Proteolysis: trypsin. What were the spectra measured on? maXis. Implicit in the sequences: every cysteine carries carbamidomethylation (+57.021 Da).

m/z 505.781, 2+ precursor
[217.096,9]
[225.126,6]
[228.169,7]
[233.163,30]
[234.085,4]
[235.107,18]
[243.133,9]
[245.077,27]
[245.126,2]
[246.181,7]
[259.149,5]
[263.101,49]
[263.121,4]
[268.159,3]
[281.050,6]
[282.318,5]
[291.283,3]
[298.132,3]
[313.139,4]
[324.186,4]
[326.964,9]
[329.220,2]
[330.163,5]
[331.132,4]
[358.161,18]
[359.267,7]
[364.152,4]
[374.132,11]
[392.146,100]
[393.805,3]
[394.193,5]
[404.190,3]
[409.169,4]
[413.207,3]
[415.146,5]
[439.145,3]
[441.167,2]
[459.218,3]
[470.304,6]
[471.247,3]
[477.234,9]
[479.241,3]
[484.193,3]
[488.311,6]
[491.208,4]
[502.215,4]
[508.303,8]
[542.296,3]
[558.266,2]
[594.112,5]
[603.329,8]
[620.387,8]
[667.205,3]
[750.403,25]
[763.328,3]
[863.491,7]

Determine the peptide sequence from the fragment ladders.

Neutral precursor mass: 1009.547 Da, from m/z 505.781 at charge 2+.

y series, reading in from the C-terminus, initial value water plus a proton (19.018):
y2 246.181: +227.163 = possibly K + V (order not shown)
y3 359.267: +113.086 = L/I
y4 488.311: +129.044 = E
y5 603.329: +115.018 = D
y6 750.403: +147.074 = F
y7 863.491: +113.088 = L/I
Intact peptide (MH+) less the final y ion: 147.06 = F

The steps fix FLFDEL<227.163>, where a mass stands for residues that they leave open. Read L as L or I.

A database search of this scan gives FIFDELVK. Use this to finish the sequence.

- VK: calculated 227.163, observed 227.163
The whole peptide comes to 1009.548 Da, against 1009.547 measured.

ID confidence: 99%
Assigned peaks: y2-H2O (228.169) | a2 (233.163) | y2 (246.181) | y3 (359.267) | y4-H2O (470.304) | y4 (488.311) | y5 (603.329) | y6 (750.403) | y7 (863.491)